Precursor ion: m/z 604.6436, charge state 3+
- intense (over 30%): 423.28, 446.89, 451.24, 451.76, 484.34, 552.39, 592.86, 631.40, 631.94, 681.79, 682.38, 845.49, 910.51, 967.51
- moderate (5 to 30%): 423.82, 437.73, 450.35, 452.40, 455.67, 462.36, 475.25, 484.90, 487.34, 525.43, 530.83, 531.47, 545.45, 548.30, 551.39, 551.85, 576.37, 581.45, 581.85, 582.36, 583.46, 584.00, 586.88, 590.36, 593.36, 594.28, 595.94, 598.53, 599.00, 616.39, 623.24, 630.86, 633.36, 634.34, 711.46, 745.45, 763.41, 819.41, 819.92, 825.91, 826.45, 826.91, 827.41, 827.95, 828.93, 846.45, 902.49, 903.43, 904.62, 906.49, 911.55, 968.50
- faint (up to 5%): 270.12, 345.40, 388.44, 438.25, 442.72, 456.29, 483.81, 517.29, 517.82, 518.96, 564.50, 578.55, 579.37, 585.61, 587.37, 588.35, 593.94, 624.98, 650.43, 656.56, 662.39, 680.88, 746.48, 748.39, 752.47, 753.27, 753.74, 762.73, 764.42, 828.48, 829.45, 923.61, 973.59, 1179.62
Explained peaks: 633.36 y5 | 748.39 y6 | 845.49 y7 | 423.28 y7^2 | 902.49 y8 | 451.76 y8^2 | 525.43 y9^2 | 662.39 b3 | 763.41 b4 | 910.51 b5 | 967.51 b6 | 484.34 b6^2 | 1179.62 b8 | 590.36 b8^2 | 819.41 b12^2 | 616.39 y5-17 | 745.45 b4-18 | 599.00 precursor-18^3 | 746.48 b4-18 M+1 | 764.42 b4 M+1 | 846.45 y7 M+1 | 903.43 y8 M+1 | 911.55 b5 M+1 | 968.50 b6 M+1
Candidate: (tmtpro)-LEDTFGPDPTM(ox)IR, 0.99
Mods: a TMTpro tag on the N-terminus and oxidation on M11 | Error: -0.3 ppm | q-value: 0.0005 | From protein: CCN family member 2 (CCN2, P29279) | Location: 184-196 | Protein's organism: Homo sapiens | Stretches of unproven order: L1-D3, P9-I12

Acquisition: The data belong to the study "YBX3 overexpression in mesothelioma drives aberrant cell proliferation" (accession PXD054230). Source species: Homo sapiens. The study examines changes in RNA-binding proteins in malignant pleural mesothelioma using orthogonal organic phase separation (OOPS). Interfaces (RNA-bound proteins) and inputs (total proteome) of three patient-derived mesothelioma cell lines and healthy primary control cells grown under standard conditions were TMT-multiplexed and analysed, with each deposited result covering all cell lines. Recorded for this sample: material: cultured cells; extract: OOPS interface (RNA-bound proteins); mixed conditions: mesothelioma patient-derived cell lines 7T, 8T, 13T and healthy primary control cells. The proteins underwent trypsin digestion. How were the spectra acquired? On Orbitrap Fusion Lumos, using CID. Low-resolution MS/MS; allow 0.5 m/z on fragment masses.